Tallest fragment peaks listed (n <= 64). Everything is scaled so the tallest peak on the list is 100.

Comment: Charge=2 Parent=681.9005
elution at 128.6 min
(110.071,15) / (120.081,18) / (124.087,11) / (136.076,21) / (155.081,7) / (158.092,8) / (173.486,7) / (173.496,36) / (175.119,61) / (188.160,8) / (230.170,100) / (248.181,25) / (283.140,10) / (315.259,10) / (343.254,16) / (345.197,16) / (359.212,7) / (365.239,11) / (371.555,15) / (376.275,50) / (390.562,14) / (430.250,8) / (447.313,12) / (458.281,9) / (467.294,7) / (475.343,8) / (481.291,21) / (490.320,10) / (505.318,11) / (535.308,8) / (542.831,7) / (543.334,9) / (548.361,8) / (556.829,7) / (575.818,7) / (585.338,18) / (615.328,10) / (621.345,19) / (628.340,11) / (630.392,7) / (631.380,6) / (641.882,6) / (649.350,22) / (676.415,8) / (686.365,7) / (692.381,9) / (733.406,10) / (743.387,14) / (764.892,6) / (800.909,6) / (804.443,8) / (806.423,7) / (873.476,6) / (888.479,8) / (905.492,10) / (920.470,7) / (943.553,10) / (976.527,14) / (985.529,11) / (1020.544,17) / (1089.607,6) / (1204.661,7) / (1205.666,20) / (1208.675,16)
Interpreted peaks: 175.12 y1, 630.39 y6, 873.48 y8, 1020.54 y9, 343.25 b1, 490.32 b2, 733.41 b4, 804.44 b5, 905.49 b6, 976.53 b7, 1089.61 b8, 158.09 y1-NH3, 315.26 a1, 120.08 immonium F, 230.17 tag ion
Leading candidate: (+229.16)-LFNEATAIVR
Certainty: high, 99%
PTMs: a TMT 6/10/11-plex tag on the N-terminus
Molecular formula: C59[13C]4H104N15[15N]O17
Calculated monoisotopic mass: 1361.7870 Da
Share of listed intensity explained: 33%
Backbone bonds with an ion: 8 of 9
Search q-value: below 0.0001
Measured neutral mass: 1361.786 Da
Order not shown by the fragments: N3-E4

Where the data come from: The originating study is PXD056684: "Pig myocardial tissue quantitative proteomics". The analysed material came from Sus scrofa domesticus. The sample: strain: Large White; material: myocardial tissue. The protease here was trypsin. The mass spectrometer used was Orbitrap Fusion, with HCD as the fragmentation method.